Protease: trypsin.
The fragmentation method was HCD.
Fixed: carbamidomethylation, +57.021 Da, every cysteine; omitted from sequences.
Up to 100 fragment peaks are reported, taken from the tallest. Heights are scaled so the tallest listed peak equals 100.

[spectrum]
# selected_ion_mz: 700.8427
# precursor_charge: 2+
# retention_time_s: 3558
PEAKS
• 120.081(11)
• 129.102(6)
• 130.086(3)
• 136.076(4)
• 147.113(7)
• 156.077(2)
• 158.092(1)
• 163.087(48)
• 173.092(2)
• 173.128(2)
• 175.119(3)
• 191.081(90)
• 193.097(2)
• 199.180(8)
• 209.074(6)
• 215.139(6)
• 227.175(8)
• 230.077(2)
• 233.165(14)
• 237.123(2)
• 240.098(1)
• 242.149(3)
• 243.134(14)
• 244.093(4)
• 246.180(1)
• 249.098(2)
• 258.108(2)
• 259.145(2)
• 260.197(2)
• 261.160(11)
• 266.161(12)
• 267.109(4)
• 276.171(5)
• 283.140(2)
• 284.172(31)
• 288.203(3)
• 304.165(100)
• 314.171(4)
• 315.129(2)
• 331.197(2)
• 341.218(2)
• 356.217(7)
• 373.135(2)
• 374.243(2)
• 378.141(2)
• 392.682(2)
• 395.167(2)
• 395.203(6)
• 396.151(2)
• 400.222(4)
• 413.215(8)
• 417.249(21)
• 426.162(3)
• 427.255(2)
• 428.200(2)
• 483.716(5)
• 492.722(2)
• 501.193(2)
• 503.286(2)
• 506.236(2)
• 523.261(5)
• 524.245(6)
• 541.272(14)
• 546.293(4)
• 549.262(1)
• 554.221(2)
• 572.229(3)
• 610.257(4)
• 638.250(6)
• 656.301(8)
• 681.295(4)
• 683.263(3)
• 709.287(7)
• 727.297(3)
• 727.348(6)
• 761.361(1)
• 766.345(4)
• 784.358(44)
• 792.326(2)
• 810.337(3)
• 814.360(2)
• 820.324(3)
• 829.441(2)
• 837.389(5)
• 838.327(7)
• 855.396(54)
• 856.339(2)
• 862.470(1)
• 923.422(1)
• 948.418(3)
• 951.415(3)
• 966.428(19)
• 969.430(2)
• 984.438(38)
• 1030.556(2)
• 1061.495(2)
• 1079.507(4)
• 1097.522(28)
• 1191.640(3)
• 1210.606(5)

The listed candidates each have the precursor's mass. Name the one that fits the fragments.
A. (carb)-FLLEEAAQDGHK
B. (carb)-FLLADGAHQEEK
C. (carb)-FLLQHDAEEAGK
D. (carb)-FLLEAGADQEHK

D
Counting the matched b and y ions gives 13 for A, 9 for B, 9 for C and 18 for D.

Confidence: almost certain
Matched peaks: 147.11 y1 | 284.17 y2 | 413.22 y3 | 541.27 y4 | 656.30 y5 | 784.36 y7 | 392.68 y7++ | 855.40 y8 | 428.20 y8++ | 984.44 y9 | 492.72 y9++ | 1097.52 y10 | 549.26 y10++ | 1210.61 y11 | 191.08 b1 | 304.17 b2 | 417.25 b3 | 546.29 b4 | 129.10 y1-H2O | 130.09 y1-NH3 | 266.16 y2-H2O | 395.20 y3-H2O | 523.26 y4-H2O | 524.25 y4-NH3 | 766.35 y7-H2O | 837.39 y8-H2O | 966.43 y9-H2O | 483.72 y9-H2O++ | 1079.51 y10-H2O | 163.09 a1 | 276.17 a2 | 199.18 internal-LL-CO | 215.14 internal-LE-CO | 227.18 internal-LL | 240.10 internal-QE-H2O | 243.13 internal-LE | 244.09 internal-DQ | 249.10 internal-EH-H2O | 258.11 internal-QE | 267.11 internal-EH | 314.17 internal-LEA | 315.13 internal-ADQ | 356.22 internal-LLE | 373.14 internal-DQE | 395.17 internal-QEH | 427.26 internal-LLEA | 120.08 immonium F